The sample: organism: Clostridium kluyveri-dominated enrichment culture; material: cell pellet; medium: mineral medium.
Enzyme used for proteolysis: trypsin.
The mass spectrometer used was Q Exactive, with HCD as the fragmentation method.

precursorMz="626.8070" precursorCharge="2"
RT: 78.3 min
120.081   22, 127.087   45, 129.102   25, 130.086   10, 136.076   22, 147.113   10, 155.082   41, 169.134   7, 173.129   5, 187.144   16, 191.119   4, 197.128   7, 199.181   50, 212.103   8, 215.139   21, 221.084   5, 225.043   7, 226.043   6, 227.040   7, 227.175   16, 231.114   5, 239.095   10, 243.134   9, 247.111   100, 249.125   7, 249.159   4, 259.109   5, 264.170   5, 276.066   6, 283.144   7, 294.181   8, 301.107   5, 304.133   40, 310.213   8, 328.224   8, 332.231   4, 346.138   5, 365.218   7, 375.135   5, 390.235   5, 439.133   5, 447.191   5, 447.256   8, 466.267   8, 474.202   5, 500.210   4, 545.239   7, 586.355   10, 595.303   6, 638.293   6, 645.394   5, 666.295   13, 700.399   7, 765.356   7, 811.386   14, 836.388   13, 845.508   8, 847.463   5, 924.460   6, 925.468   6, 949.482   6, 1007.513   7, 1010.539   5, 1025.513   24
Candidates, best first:
  KYDC[+57.0215]VVAIGPM (99%)
Modifications: carbamidomethylation on C4; Elemental formula: C55H89N13O16S2; Monoisotopic mass: 1251.5992 Da; Precursor error: +0.2 ppm; Bond coverage: 5 of 10; Order not shown by the fragments: K1-V5, P10-M11
Fragment annotation: 247.111 [y_2]; 304.133 [y_3]; 666.295 [b_5]; 765.356 [b_6]; 836.388 [b_7]; 949.482 [b_8]; 264.170 [a_2]; 638.293 [a_5]; 375.135 [int(DC[+57.0215]V)]; 474.202 [int(DC[+57.0215]VV)]; 136.076 [imm. Y]